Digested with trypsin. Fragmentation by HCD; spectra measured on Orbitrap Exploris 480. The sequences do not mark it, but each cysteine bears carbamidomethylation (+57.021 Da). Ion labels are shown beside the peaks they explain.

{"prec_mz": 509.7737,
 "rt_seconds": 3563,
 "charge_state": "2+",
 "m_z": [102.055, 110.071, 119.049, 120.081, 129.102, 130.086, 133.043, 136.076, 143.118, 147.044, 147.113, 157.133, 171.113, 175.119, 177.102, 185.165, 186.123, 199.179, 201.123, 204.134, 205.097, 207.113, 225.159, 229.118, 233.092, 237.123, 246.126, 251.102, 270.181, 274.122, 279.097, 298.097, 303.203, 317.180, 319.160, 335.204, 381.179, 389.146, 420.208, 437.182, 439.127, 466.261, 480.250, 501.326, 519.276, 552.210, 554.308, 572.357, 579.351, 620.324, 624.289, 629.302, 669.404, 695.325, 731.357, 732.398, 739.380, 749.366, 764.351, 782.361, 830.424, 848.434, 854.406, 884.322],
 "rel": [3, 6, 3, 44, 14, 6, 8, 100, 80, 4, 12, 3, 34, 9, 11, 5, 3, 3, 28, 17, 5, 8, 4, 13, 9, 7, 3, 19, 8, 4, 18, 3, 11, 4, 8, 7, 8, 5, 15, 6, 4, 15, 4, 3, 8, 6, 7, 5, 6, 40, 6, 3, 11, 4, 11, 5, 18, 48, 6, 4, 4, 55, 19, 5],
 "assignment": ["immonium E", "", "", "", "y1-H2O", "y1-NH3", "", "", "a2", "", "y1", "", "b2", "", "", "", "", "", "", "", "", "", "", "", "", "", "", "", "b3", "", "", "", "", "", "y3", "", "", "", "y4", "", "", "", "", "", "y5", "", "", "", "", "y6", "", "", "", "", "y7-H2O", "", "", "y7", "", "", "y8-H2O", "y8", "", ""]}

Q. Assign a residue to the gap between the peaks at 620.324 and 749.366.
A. Gap: 129.042 | Match: glutamate (E) | Residue mass: 129.043

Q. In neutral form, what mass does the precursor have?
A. A neutral mass of 1017.533 Da follows from (m/z − 1.00728) × 2.

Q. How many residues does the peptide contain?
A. 10 amino acid residues.

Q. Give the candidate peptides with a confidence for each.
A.
  GIVETVTGDK, very likely
Another precursor seems to contribute: YDCLYVGK (2+, m/z 509.24): y2 204.134, b2 279.097, y3 303.203, b3 439.127, b4 552.210, y5 579.351, y6 739.380, y7 854.406